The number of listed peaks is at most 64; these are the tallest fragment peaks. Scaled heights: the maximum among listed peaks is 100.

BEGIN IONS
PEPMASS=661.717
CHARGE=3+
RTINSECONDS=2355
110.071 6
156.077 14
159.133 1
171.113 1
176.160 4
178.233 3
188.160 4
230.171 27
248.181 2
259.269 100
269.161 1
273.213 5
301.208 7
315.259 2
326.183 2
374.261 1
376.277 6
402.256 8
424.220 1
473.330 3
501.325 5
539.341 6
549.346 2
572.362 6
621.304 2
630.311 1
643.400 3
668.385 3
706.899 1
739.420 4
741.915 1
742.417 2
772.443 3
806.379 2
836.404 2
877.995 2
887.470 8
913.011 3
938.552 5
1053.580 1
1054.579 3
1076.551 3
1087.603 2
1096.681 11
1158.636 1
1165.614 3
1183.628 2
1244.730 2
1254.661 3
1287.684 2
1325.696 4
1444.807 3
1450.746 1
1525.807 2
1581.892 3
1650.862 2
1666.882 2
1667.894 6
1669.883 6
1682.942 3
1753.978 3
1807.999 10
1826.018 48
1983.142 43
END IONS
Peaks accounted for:
376.277 → y_1
539.341 → y_2
668.385 → y_3
739.420 → y_4
1096.681 → y_5
741.915 → y_9²⁺
1581.892 → y_10
1682.942 → y_11
301.208 → b_1
402.256 → b_2
501.325 → b_3
572.362 → b_4
643.400 → b_5
772.443 → b_6
887.470 → b_7
1244.730 → b_8
1444.807 → b_10
326.183 → y_3-NH3²⁺
273.213 → a_1
374.261 → a_2
473.330 → a_3
1983.142 → parent
230.171 → intact tag
Peptide call: (tmt)-ATVAAEDK(tmt)AEYK(tmt) [99%]
Modified residues: a TMT 6/10/11-plex tag on the N-terminus, a TMT 6/10/11-plex tag on K8 and a TMT 6/10/11-plex tag on K12
Chemical formula: C80[13C]12H150N17[15N]3O27
Theoretical neutral mass: 1982.1293 Da
Matched intensity: 38%
Backbone bonds with an ion: 11 of 11
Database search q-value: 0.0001
Source protein: UvrABC system protein B (uvrB, P37954)
Species: Bacillus subtilis
Observed mass: 1982.129 Da

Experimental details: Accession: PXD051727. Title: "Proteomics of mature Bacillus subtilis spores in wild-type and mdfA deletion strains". Taxon: Bacillus subtilis PY79. Recorded for this sample: strain: PY79; material: mature spores; extract: high pH reversed-phase peptide fraction; fraction: 3. Peptides were produced with trypsin as the protease. Which instrument? Orbitrap Fusion.